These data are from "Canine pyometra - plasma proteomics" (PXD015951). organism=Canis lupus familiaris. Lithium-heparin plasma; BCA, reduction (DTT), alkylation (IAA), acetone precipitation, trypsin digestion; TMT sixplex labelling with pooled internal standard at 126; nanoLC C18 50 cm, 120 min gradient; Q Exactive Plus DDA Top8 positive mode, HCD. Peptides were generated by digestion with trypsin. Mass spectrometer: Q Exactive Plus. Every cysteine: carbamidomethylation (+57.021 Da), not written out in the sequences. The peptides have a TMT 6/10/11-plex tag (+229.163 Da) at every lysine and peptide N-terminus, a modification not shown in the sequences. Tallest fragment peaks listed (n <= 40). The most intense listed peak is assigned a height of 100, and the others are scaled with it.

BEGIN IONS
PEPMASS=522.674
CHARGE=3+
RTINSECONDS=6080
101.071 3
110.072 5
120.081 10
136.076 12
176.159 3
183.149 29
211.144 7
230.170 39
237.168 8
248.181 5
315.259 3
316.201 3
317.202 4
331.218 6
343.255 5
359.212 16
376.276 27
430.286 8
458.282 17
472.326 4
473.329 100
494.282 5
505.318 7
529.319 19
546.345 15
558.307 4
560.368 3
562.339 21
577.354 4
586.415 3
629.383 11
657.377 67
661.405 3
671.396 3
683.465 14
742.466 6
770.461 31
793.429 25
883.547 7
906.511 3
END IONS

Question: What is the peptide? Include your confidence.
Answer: IDAQLLPIPK (confidence 0.99)

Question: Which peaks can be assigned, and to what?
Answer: {"y2": 473.329, "b4": 657.377, "intact tag": 230.170, "b5": 770.461, "internal LP-CO": 183.149, "y1": 376.276, "b3": 529.319, "b2": 458.282, "y4": 683.465, "a4": 629.383, "a2": 430.286, "y2++": 237.168, "internal LP": 211.144, "b6": 883.547, "a5": 742.466, "b1": 343.255, "immonium Q": 101.071, "y3": 586.415, "a1": 315.259}

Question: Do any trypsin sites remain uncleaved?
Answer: No site was missed.

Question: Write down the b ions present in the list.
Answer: b1, b2, b3, b4, b5 and b6.

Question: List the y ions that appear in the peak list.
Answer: y1, y2, y3 and y4.